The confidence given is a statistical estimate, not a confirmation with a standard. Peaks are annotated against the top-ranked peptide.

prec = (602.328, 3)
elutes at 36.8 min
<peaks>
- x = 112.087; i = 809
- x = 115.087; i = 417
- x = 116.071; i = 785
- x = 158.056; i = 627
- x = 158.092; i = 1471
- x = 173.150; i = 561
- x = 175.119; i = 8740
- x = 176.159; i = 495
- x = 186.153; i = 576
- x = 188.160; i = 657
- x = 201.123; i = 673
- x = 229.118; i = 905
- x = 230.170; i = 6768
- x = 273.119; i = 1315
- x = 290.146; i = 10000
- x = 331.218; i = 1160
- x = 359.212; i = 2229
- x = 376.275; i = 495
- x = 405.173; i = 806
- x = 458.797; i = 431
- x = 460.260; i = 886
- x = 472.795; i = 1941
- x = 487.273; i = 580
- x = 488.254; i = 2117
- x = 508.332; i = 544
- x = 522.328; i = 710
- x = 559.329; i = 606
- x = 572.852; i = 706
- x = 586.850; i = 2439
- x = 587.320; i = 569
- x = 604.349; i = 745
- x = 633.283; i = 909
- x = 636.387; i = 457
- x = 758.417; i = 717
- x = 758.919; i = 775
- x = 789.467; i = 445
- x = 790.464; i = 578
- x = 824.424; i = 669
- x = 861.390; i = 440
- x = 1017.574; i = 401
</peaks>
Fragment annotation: immonium R-NH3 at 112.09 | y1-NH3 at 158.09 | y1 at 175.12 | EV-CO internal at 201.12 | EV internal at 229.12 | cleaved tag at 230.17 | y2-NH3 at 273.12 | y2 at 290.15 | a1 at 331.22 | b1 at 359.21 | y3 at 405.17 | a2 at 460.26 | b4^2+ at 472.80 | b2 at 488.25 | b5^2+ at 522.33 | a3 at 559.33 | b6^2+ at 586.85 | b3 at 587.32 | y5 at 633.28 | b7^2+ at 636.39 | b9^2+ at 758.42 | b9^2+ isotope at 758.92 | y7 at 861.39
Ranking:
- (+229.16)-EEVK(+229.16)VEVEDDR (99%)
PTMs: a TMT 6/10/11-plex tag on the N-terminus and a TMT 6/10/11-plex tag on K4 | Elemental formula: C71[13C]8H131N17[15N]2O28 | Calculated mass: 1803.9620 Da | Intensity explained: 83% | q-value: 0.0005 | Measured neutral mass: 1803.962 Da | Residues whose order the peaks leave open: none

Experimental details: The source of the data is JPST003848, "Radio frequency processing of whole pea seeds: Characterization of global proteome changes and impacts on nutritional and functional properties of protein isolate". In terms of species, the sample is from Lathyrus oleraceus subsp. oleraceus. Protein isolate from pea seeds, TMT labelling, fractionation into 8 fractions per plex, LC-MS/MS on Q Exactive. Sample conditions: material: seed protein isolate. The peptides result from digestion with trypsin. Instrument = Q Exactive; fragmentation = HCD.